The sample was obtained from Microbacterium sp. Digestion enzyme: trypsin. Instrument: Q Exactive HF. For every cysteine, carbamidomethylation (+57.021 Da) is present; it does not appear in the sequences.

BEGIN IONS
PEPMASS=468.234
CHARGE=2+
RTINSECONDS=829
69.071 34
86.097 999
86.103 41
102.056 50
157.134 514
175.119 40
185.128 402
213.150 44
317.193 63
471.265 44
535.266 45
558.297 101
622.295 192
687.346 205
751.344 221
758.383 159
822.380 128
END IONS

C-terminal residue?
Arginine [R].

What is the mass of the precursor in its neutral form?
934.453 Da, calculated as (m/z − 1.00728) × 2.

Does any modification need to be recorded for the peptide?
Yes. Reportable: oxidation on M6.

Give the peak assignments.
175.119,y_1
317.193,y_3
535.266,y_5
622.295,y_6
751.344,y_7
822.380,y_8
185.128,b_2
471.265,y_5-CH4SO
558.297,y_6-CH4SO
687.346,y_7-CH4SO
758.383,y_8-CH4SO
157.134,a_2
86.097,imm. L/I
102.056,imm. E

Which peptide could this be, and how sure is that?
IAESAM(ox)AAR
Probability: 0.99

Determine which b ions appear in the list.
b2.

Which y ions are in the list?
y1, y3, y5, y6, y7 and y8.

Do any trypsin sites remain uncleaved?
Missed sites: 0.

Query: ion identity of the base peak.
m/z 86.097, ion imm. L/I, the immonium ion of leucine or isoleucine.